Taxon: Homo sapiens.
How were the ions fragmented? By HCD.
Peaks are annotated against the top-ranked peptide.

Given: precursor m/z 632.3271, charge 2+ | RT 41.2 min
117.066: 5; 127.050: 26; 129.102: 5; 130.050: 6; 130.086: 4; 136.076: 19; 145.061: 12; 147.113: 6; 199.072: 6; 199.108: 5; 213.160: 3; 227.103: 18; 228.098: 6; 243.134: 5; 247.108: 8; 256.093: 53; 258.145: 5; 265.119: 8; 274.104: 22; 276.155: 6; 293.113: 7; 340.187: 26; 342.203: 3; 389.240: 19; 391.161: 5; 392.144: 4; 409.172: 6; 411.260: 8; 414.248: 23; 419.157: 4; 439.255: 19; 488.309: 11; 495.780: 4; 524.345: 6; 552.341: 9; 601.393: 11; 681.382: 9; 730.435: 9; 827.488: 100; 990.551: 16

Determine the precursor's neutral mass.
(m/z − 1.00728) × 2 = 1262.640 Da.

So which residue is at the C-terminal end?
Lysine (K)

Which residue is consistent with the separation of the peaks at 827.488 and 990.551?
Peak-to-peak difference 163.063; matches tyrosine (Y), residue mass 163.063.

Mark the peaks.
a2 117.066
b2-H2O 127.050
y1-H2O 129.102
y1-NH3 130.086
imm. Y 136.076
b2 145.061
y1 147.113
PE-CO internal 199.108
LV internal 213.160
PE internal 227.103
EL internal 243.134
b3-H2O 256.093
y2-H2O 258.145
EY-CO internal 265.119
b3 274.104
y2 276.155
EY internal 293.113
PEL internal 340.187
ELV internal 342.203
y3 389.240
y7++ 414.248
b4-H2O 419.157
PELV internal 439.255
y4 488.309
y8++ 495.780
PELVL internal 552.341
y5 601.393
PELVLE internal 681.382
y6 730.435
y7 827.488
y8 990.551

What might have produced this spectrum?
1. GSEYPELVLEK (0.99)

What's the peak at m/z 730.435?
At m/z 730.435 the ion is y6, which denotes the last 6 residues (ELVLEK), charge 1+.

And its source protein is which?
Protocadherin alpha-C1 (PCDHAC1, Q9H158), residues 179 to 189.